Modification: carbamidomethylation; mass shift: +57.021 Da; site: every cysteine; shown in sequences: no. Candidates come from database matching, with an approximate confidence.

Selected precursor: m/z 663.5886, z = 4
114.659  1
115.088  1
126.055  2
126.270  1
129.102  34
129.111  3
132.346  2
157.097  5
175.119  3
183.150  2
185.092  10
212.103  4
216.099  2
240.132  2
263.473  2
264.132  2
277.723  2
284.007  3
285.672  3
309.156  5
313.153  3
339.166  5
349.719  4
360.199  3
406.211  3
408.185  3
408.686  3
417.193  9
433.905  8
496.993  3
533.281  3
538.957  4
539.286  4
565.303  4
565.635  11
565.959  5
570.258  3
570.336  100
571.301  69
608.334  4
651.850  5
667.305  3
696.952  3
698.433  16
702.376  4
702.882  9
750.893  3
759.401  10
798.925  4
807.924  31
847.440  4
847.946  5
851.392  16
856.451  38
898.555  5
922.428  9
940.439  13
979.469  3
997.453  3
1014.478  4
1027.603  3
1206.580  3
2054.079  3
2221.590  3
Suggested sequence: SPPPQTSSSAPPNTSSTESLKPLANR
Chance of being right: 99%
Alternatives: -
Mods: none; Formula: C111H183N33O42; Calculated mass: 2650.3198 Da; Organism: Homo sapiens
Fragment ions:
a2 157.097
y1 175.119
b2 185.092
internal PN 212.103
internal NT 216.099
b3-H2O 264.132
y5²⁺ 285.672
internal PPN 309.156
internal PNT 313.153
y6²⁺ 349.719
y3 360.199
y15³⁺ 538.957
y15³⁺ M+1 539.286
y5 570.336
y16³⁺ 571.301
y11²⁺ 608.334
y12²⁺ 651.850
y6 698.433
y13²⁺ 702.376
y14-NH3²⁺ 750.893
y14²⁺ 759.401
y15-H2O²⁺ 798.925
y15²⁺ 807.924
y16-H2O²⁺ 847.440
y16-NH3²⁺ 847.946
b9-H2O 851.392
y16²⁺ 856.451
y8 898.555
b10-H2O 922.428
b10 940.439
y9 1027.603

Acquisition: The sample comes from Homo sapiens. The protein sample was treated with trypsin for digestion. Fragmentation method: HCD.